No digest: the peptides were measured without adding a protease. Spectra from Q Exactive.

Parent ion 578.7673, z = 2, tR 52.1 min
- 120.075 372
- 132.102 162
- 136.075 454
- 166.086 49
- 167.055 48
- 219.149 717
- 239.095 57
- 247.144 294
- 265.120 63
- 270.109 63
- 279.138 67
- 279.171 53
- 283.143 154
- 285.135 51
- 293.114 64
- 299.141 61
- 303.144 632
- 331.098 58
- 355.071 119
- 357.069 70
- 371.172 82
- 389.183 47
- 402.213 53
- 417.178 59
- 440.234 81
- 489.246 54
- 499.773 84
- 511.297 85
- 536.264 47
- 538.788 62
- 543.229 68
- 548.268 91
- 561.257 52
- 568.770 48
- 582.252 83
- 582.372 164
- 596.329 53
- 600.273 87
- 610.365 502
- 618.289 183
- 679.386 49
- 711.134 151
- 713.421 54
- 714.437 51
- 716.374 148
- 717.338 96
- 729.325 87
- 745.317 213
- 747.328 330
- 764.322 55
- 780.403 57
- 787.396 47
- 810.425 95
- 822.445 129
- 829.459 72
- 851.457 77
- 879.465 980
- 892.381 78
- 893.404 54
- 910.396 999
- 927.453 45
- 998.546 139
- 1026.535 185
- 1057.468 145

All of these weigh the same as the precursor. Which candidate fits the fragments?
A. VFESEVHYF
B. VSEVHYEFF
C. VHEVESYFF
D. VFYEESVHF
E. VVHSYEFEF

Choice D, VFYEESVHF. Matching b and y ions: 5 for A, 2 for B, 2 for C, 9 for D and 2 for E.

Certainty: 0.99
Ion assignments: y1 (166.09); y2 (303.14); y3 (402.21); y4 (489.25); y5 (618.29); y6 (747.33); y7 (910.40); y8 (1057.47); b2 (247.14); y2-H2O (285.14); y5-H2O (600.27); y6-H2O (729.33); y7-H2O (892.38); a2 (219.15); int YE-CO (265.12); int YE (293.11); immonium Y (136.08)